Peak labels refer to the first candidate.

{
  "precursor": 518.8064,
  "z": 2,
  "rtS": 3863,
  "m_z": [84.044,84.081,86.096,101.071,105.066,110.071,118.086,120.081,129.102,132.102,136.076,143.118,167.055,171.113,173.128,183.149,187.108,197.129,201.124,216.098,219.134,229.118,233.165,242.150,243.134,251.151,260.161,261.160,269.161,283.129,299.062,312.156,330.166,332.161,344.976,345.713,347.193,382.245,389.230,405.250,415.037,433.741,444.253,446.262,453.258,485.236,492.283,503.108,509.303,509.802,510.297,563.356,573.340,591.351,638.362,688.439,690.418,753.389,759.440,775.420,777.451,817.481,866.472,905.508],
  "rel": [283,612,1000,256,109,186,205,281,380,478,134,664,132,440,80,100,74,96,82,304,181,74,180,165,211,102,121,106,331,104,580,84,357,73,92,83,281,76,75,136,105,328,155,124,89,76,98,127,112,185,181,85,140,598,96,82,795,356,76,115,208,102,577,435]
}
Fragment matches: 84.044 Q-NH3 immonium, 84.081 K-NH3 immonium, 86.096 L/I immonium, 101.071 Q immonium, 132.102 y1+, 136.076 Y immonium, 187.108 SV internal, 216.098 SQ internal, 242.150 y2-H2O+, 243.134 y2-NH3+, 260.161 y2+, 330.166 y3-NH3+, 345.713 b6++, 347.193 y3+, 389.230 b7++, 405.250 b3+, 444.253 b8-H2O++, 446.262 y4+, 453.258 b8++, 492.283 b4+, 509.802 precursor-H2O++, 510.297 precursor-NH3++, 563.356 a5+, 573.340 b5-H2O+, 591.351 b5+, 690.418 b6+, 759.440 b7-H2O+, 777.451 b7+, 905.508 b8+
Proposed peptides:
* KLYSVVSQL, 0.99
PTMs: none | Elemental formula: C48H81N11O14 | Calculated monoisotopic mass: 1035.5964 Da | Precursor error: +1.7 ppm | Bonds covered: 6 of 8 | Residues whose order the peaks leave open: K1-Y3

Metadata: In terms of species, the sample is from Homo sapiens. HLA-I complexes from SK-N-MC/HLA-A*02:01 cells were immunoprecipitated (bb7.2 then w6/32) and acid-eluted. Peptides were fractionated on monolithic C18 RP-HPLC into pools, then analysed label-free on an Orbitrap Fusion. Experimental condition: run type: fraction series; strain: SK-N-MC expressing HLA-A*02:01; material: cells; health: Ewing sarcoma; treatment: interferon gamma; dose: 100 IU/mL; time: 24 h; extract: HLA class I peptides (bb7.2 immunoprecipitation); fraction: 2. A protease was not used on the sample before the peptides were measured. MS instrument: Orbitrap Fusion | fragmentation: HCD.